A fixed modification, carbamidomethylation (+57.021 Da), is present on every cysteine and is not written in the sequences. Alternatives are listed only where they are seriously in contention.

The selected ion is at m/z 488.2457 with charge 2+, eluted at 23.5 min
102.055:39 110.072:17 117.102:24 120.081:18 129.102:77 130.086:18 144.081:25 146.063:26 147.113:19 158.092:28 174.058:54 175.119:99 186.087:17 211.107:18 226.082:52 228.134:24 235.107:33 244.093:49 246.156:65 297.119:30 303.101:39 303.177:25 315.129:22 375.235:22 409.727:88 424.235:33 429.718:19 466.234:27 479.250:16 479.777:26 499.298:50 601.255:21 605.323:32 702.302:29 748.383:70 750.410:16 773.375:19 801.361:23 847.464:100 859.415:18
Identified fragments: 175.119 y(1) | 375.235 y(3) | 605.323 y(5) | 409.727 y(7)^2 | 601.255 b(5) | 702.302 b(6) | 801.361 b(7) | 158.092 y(1)-NH3 | 773.375 a(7) | 479.250 precursor-H2O^2 | 102.055 immonium E
Top candidate: (+27.99)-EGRTETVR
Probability correct: 0.65
Other contenders: another sequence or form (0.35)
Observed mass: 974.477 Da

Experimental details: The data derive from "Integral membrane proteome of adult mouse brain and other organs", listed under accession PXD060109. Biological source: Mus musculus. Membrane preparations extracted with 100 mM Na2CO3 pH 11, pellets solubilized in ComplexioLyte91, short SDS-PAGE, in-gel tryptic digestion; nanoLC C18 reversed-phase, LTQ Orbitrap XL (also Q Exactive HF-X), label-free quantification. Sample conditions: genotype: wild type; material: heart; extract: integral membrane fraction (carbonate-extracted); time: adult. Proteolysis: trypsin.